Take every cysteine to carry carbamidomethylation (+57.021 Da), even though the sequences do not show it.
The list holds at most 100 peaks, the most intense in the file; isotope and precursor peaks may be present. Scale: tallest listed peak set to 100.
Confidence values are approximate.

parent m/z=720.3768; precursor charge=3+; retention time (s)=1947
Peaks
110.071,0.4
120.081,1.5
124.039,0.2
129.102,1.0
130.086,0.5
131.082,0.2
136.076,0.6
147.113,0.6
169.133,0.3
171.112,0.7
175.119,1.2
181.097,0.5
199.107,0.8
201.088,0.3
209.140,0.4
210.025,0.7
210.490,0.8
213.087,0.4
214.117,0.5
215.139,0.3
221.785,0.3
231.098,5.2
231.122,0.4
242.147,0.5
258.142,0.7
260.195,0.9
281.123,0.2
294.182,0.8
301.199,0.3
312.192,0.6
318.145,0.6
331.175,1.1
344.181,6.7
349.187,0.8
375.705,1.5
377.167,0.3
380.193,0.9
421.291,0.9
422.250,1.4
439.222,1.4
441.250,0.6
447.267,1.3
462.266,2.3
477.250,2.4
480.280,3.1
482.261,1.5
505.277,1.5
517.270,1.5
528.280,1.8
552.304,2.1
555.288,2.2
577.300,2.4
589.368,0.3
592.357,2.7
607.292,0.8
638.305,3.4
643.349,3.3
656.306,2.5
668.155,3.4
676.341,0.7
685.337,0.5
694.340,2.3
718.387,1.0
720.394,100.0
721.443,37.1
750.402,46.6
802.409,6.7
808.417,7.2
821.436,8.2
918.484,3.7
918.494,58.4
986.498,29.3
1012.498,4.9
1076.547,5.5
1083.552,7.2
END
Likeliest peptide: GKHVGIDTFGASAPAPTLYEK (confidence 0.90)
Molecular formula: C98H151N25O30 | Precursor mass error: +1.3 ppm | Bonds covered: 10 of 20 | Protein match: transketolase (CHLRE_02g080200v5, A8IAN1) | Organism: Chlamydomonas reinhardtii | Observed mass: 2158.109 Da | Residues whose order the peaks leave open: G1-V4, G5-I6, D7-T8, F9-A11, S12-A13, P16-T17, Y19-E20
Identified fragments: imm(H) at 110.07, imm(F) at 120.08, y1-H2O at 129.10, y1-NH3 at 130.09, imm(Y) at 136.08, y1 at 147.11, int. GI at 171.11, int. PT-H2O at 181.10, int. PT at 199.11, int. TL at 215.14, y2-H2O at 258.14, int. PTL-H2O at 294.18, int. PTL at 312.19, y6^2 at 375.71, b4 at 422.25, y3 at 439.22, int. PAPTL at 480.28, y4 at 552.30, b6 at 592.36, y13^2 at 676.34, y6 at 750.40, b8 at 808.42, y7 at 821.44, y8 at 918.49, y10 at 1076.55, b11 at 1083.55

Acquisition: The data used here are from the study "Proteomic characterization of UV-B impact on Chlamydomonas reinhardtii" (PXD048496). Sample: Chlamydomonas reinhardtii. Sample details: material: cells, membrane-enriched pellet; treatment: UV-B; time: 16 h; medium: High Salt Medium. Proteins were digested with trypsin. The experiment used Q Exactive HF as its mass spectrometer.